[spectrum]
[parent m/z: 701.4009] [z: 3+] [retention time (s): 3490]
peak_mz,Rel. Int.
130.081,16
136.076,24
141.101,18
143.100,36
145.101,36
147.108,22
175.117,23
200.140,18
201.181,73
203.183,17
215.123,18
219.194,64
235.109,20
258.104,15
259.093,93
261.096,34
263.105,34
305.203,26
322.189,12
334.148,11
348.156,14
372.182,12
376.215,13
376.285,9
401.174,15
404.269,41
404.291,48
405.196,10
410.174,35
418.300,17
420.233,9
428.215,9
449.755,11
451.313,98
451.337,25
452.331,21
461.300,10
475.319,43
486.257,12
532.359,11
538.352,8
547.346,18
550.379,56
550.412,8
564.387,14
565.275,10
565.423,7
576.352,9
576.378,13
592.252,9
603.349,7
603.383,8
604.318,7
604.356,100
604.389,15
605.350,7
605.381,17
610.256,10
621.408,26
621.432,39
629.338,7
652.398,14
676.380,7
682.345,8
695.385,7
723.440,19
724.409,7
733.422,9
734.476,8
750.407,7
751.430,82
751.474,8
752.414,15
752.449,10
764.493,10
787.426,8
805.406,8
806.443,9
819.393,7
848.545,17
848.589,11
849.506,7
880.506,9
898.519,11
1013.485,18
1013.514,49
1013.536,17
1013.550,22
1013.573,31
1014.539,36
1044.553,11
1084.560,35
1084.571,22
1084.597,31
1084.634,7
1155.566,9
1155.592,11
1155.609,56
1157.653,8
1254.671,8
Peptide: (itraq8)-VAEFFDAAVNLAVK(itraq8)
Reliability: very strong
Theoretical neutral mass: 2101.2033 Da | Error: -10.7 ppm | Share of listed intensity explained: 28% | Organism: Arachis hypogaea
Matched peaks: 348.156 (int(AEF)) | 376.285 (a1) | 451.313 (y1) | 475.319 (b2) | 550.379 (y2) | 576.352 (a3) | 604.356 (b3) | 604.389 (y3-17) | 621.432 (y3) | 733.422 (b4-18) | 751.430 (b4) | 848.545 (y5) | 1013.514 (b6) | 1084.560 (b7) | 1155.592 (b8) | 1254.671 (b9)

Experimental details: Taxon: Arachis hypogaea. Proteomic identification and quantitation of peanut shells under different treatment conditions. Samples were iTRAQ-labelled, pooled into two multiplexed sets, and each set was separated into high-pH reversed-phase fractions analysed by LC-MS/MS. Sample conditions: run type: fraction series; material: shell; extract: high-pH reversed-phase peptide fraction; itraq channels: mixed treatment conditions. Digestion enzyme: trypsin. Spectra were acquired on TripleTOF 5600.